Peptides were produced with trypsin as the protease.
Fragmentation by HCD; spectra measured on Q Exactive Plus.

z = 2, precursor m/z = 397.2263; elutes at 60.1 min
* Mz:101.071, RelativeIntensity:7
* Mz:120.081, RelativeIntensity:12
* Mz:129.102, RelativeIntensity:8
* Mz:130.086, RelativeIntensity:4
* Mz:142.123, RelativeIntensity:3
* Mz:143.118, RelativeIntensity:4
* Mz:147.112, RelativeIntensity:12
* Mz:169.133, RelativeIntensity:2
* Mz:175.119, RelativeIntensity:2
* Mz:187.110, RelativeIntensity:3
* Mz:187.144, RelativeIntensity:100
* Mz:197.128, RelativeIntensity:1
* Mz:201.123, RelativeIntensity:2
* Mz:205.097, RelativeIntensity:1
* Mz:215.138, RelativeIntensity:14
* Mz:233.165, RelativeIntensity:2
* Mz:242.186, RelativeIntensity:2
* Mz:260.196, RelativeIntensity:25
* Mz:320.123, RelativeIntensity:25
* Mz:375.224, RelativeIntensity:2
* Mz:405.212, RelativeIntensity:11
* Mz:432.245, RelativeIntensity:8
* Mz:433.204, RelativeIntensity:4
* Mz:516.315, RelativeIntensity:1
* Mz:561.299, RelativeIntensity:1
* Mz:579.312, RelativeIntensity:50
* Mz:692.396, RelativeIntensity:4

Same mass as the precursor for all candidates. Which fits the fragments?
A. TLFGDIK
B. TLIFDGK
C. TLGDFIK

Choice A, TLFGDIK. Matched b and y ion counts: 7 for A, 4 for B and 5 for C.

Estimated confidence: 0.99
Interpreted peaks: y1+ at 147.112 | y2+ at 260.196 | y3+ at 375.224 | y4+ at 432.245 | y5+ at 579.312 | y6+ at 692.396 | b2+ at 215.138 | y1-H2O+ at 129.102 | y1-NH3+ at 130.086 | y2-H2O+ at 242.186 | y5-H2O+ at 561.299 | b2-H2O+ at 197.128 | a2+ at 187.144 | FG internal at 205.097 | FGD internal at 320.123 | LFGD internal at 433.204 | imm. F at 120.081